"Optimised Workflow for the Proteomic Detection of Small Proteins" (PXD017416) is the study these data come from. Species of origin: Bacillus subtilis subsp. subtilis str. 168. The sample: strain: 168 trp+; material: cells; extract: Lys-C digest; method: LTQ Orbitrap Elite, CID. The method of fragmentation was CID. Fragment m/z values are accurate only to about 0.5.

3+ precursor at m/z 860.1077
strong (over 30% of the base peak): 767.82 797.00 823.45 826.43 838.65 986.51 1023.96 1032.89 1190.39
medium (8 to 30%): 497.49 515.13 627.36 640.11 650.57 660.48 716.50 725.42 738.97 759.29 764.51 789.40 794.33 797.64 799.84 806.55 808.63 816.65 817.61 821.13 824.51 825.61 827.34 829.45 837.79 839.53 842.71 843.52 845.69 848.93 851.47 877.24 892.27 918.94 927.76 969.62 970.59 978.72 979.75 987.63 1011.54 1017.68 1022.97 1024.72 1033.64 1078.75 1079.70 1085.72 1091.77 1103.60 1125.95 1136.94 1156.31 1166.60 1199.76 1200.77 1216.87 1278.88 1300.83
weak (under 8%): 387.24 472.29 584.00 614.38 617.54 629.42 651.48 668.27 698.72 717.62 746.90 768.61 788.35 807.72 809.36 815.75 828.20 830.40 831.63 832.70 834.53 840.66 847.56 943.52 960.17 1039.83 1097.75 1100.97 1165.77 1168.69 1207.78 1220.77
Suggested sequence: AQEGEPLTPELLTNVYYDLNK(carb)K, 90%
Formula: C115H180N28O39 | Bonds covered: 13 of 21 | Protein: Oligopeptidase PepF (pepF, O31605) | Position in protein: 540-561 | Measured neutral mass: 2577.301 Da | Order not fixed by the main ion series: A1-Q2, G4-E5, P6-L7, P9-L12, L19-K21
Explained peaks: 660.48 = y5 | 823.45 = y6 | 986.51 = y7 | 1085.72 = y8 | 1199.76 = y9 | 877.24 = y14(2+) | 927.76 = y15(2+) | 1032.89 = y17(2+) | 1125.95 = y19(2+) | 1190.39 = y20(2+) | 725.42 = b7 | 826.43 = b8 | 640.11 = b12(2+) | 797.00 = b15(2+) | 960.17 = b17(2+) | 1017.68 = b18(2+) | 1216.87 = b21(2+) | 809.36 = b8-17 | 824.51 = y6+i | 827.34 = b8+i | 987.63 = y7+i | 1200.77 = y9+i